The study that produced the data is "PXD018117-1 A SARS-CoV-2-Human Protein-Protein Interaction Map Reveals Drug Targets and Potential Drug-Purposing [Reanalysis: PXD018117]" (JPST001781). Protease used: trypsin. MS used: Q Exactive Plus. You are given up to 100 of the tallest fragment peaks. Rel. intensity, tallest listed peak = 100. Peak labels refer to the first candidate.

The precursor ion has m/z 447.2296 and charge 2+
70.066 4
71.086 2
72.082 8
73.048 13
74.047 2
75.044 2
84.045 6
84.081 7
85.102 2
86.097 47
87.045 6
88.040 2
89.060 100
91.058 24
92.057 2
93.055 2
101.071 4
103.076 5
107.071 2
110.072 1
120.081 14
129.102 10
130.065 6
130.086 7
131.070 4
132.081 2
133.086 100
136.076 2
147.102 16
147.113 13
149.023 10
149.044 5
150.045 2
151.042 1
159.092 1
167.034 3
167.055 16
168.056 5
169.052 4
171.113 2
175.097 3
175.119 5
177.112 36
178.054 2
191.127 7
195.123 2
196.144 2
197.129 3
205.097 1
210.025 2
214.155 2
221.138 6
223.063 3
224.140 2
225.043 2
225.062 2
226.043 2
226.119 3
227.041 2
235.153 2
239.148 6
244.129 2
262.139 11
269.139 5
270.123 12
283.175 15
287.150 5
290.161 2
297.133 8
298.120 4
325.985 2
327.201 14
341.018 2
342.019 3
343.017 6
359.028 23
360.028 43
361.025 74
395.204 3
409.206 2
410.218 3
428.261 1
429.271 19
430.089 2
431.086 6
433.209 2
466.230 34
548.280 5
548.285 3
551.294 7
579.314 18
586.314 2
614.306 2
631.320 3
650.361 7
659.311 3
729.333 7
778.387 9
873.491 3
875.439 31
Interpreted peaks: 147.113 -> y1 +K, 262.139 -> y2 +D, 409.206 -> y3 +F, 466.230 -> y4 +G, 579.314 -> y5 +I, 290.161 -> y5++, 129.102 -> y1-H2O, 130.086 -> y1-NH3, 244.129 -> y2-H2O, 297.133 -> b2-H2O, 298.120 -> b2-NH3, 410.218 -> b3-H2O, 614.306 -> b5-H2O, 729.333 -> b6-H2O, 101.071 -> a1, 287.150 -> a2, 84.045 -> imm. Q-NH3, 84.081 -> imm. K-NH3, 86.097 -> imm. L/I, 88.040 -> imm. D, 120.081 -> imm. F, 159.092 -> imm. W
First choice: QWIGFDK [probable, 95%]
Modifications: none
Molecular formula: C43H60N10O11
Theoretical neutral mass: 892.4443 Da
Share of listed intensity explained: 22%
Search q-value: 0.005
Observed mass: 892.445 Da